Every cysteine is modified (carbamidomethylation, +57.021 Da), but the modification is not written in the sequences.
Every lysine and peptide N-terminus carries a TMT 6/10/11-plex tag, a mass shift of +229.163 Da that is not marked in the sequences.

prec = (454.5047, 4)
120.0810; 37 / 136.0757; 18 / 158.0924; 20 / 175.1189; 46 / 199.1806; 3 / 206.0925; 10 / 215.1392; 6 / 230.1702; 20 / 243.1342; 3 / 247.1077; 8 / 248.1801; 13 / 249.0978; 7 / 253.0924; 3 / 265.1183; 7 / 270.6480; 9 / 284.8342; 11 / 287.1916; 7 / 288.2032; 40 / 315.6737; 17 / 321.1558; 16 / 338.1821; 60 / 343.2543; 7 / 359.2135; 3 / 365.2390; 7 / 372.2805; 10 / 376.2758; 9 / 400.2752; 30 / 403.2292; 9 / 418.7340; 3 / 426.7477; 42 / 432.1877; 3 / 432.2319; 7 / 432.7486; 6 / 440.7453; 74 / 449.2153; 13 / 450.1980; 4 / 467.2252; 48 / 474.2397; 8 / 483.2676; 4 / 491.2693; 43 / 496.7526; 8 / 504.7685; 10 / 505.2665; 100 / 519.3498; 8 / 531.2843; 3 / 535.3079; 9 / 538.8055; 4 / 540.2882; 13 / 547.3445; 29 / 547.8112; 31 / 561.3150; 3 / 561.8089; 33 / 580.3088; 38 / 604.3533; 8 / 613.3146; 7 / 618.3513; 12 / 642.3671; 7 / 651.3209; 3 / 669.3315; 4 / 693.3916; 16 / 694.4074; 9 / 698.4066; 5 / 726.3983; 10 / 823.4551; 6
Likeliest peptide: EDRLHELLIEYR
Assignment confidence: 99%
Next best: none
Mods: only the fixed ones
Calculated mass: 1813.9889 Da
From protein: Phospholipid-transporting ATPase IG (ATP11C, Q8NB49)
Location: 715-726
Observed mass: 1813.990 Da
Residues whose order the peaks leave open: L4-H5
Fragment annotation: 175.12 y1, 338.18 y2, 467.23 y3, 580.31 y4, 693.39 y5, 359.21 b1, 474.24 b2, 315.67 b3²⁺, 440.75 b5²⁺, 505.27 b6²⁺, 561.81 b7²⁺, 618.35 b8²⁺, 158.09 y1-NH3, 321.16 y2-NH3, 449.22 y3-H2O, 450.20 y3-NH3, 613.31 b3-NH3, 726.40 b4-NH3, 432.23 b5-NH3²⁺, 496.75 b6-NH3²⁺, 215.14 internal EL-CO, 243.13 internal EL, 136.08 imm Y, 230.17 tag ion
Further peaks fit a co-eluting peptide: GLFFEHDLR/3 at m/z 454.92, with 288.20 y2, 400.28 b2, 403.23 y3, 540.29 y4, 547.34 b3, 669.33 y5, 694.41 b4, 823.46 b5

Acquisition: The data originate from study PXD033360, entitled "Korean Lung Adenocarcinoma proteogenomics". Species: Homo sapiens. The protein sample was treated with trypsin for digestion. Setup: Q Exactive, HCD.